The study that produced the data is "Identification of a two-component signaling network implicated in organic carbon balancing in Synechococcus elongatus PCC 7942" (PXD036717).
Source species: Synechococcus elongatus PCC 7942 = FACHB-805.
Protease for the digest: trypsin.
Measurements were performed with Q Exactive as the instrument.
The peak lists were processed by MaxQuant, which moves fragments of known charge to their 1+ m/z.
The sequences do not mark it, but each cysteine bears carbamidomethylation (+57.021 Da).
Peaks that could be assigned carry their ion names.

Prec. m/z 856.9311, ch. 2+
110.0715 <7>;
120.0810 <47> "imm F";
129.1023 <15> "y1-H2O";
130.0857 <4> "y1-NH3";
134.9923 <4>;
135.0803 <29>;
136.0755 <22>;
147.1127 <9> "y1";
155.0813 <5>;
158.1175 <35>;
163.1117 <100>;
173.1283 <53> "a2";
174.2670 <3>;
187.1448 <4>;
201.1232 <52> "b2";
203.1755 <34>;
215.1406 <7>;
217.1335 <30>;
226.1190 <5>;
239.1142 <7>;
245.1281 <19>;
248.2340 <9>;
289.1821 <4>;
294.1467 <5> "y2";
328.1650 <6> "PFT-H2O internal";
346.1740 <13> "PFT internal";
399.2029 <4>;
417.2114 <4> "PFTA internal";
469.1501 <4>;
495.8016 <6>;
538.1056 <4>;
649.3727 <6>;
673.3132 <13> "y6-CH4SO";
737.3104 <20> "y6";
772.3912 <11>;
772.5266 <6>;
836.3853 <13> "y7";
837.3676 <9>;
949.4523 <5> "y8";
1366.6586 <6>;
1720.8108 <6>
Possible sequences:
* TVFPFTAIVGQEEM[Oxidation]K | 0.90
Calculated monoisotopic mass: 1711.8491 Da | Mass error: -0.9 ppm | Matched intensity: 40% | Bond coverage: 6 of 14 | Protein match: Mg-protoporphyrin IX chelatase (Synpcc7942_0583, Q31QQ4) | Taxon: Synechococcus elongatus